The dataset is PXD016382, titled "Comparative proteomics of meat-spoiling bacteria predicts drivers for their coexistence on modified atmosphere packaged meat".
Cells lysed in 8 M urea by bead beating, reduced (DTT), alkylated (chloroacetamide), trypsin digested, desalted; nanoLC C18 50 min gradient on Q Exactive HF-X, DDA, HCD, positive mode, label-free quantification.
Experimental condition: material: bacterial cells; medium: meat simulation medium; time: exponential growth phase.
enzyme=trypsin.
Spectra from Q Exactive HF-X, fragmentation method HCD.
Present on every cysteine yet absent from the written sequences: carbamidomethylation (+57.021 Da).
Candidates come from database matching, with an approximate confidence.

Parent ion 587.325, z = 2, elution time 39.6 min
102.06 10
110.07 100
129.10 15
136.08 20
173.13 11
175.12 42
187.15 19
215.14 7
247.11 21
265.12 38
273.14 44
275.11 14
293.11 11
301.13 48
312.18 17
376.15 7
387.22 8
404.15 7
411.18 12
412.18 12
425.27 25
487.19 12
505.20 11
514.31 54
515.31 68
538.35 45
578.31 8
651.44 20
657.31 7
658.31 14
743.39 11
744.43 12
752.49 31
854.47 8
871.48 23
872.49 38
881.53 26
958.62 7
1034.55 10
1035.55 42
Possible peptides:
#1 EYETIIIHR | 99%
Bonds covered: 7 of 8
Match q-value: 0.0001
Neutral mass: 1172.635 Da
Residues whose order the peaks leave open: E1-Y2
Peaks accounted for: 175.12 (y1); 312.18 (y2); 425.27 (y3); 538.35 (y4); 651.44 (y5); 752.49 (y6); 881.53 (y7); 293.11 (b2); 275.11 (b2-H2O); 404.15 (b3-H2O); 505.20 (b4-H2O); 102.06 (a1); 265.12 (a2); 187.15 (internal TI-CO); 215.14 (internal TI); 110.07 (Imm-H); 136.08 (Imm-Y)